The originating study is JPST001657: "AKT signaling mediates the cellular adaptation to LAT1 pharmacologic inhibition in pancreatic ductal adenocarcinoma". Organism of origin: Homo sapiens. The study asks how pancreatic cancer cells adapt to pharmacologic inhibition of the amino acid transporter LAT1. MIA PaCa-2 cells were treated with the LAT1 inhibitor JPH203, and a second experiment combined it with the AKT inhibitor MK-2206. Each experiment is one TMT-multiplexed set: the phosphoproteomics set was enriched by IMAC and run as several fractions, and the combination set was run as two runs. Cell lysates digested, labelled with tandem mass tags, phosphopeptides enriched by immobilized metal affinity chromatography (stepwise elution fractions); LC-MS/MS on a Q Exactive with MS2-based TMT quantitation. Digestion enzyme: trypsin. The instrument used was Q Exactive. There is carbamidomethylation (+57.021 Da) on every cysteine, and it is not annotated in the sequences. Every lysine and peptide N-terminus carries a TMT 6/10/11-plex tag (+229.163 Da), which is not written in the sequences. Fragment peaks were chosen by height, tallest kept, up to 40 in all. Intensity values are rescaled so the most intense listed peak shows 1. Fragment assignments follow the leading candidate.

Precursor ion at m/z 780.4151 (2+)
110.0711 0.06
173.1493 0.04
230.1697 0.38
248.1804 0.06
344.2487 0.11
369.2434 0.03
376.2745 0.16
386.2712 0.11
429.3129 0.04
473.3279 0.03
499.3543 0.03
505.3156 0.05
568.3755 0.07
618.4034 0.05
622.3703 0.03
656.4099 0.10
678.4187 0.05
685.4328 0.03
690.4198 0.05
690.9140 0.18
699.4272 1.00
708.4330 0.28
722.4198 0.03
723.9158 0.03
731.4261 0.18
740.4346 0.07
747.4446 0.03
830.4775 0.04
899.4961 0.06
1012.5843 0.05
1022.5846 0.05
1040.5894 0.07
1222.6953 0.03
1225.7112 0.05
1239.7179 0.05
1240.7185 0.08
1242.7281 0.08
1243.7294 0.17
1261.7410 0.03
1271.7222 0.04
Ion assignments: y1 +K 376.2745; y2 +E 505.3156; y3 +I 618.4034; y4 +E 747.4446; b1 +R 386.2712; b2 +L 499.3543; y5-CH4SO 830.4775; b3-H3PO4 568.3755; parent-H3PO4^2+ 731.4261; whole tag 230.1697
Proposed peptide: RLS[Phospho]M[Oxidation]EIEK (99%)
Monoisotopic mass: 1558.8196 Da; Error: -2.5 ppm; Matched intensity: 27%; Species: Homo sapiens; Measured neutral mass: 1558.816 Da